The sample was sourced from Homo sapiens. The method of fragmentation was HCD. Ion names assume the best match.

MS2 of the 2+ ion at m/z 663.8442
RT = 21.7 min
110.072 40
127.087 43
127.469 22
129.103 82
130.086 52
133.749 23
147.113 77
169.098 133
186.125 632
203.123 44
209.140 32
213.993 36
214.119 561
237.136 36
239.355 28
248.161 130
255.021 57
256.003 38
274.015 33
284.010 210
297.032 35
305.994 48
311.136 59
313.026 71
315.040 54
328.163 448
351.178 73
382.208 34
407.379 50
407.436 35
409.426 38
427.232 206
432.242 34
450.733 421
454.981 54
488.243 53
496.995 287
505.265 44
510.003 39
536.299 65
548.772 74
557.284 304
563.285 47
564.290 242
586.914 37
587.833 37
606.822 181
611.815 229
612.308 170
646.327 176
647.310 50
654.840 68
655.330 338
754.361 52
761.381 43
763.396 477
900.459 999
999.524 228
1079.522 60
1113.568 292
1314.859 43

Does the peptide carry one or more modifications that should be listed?
No, none to report.

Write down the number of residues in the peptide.
Residues: 12.

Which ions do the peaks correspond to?
m/z 110.072: imm(H)
m/z 129.103: y1-H2O
m/z 130.086: y1-NH3
m/z 147.113: y1
m/z 186.125: a2
m/z 209.140: internal VH-CO
m/z 214.119: b2
m/z 237.136: internal VH
m/z 248.161: y2
m/z 311.136: b3-NH3
m/z 328.163: b3
m/z 351.178: internal NVH
m/z 427.232: b4
m/z 450.733: y8++
m/z 536.299: a5
m/z 548.772: y10-NH3++
m/z 557.284: y10++
m/z 563.285: y5
m/z 564.290: b5
m/z 606.822: y11++
m/z 646.327: b6-NH3
m/z 654.840: prec-H2O++
m/z 655.330: prec-NH3++
m/z 763.396: y7
m/z 900.459: y8
m/z 999.524: y9
m/z 1079.522: b10
m/z 1113.568: y10

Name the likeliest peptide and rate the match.
#1 NVNVHVTNNSTK, 99%

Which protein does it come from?
Beta-arrestin-2 (ARRB2, P32121), residues 216 to 227.

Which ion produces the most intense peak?
The signal at m/z 900.459 is annotated y8: the last 8 residues (HVTNNSTK), charge 1+.

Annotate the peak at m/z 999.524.
At m/z 999.524: y9, corresponding to the last 9 residues (VHVTNNSTK), charge 1+.

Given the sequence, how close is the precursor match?
The m/z should be 663.8417 in theory, so the error is +3.8 ppm.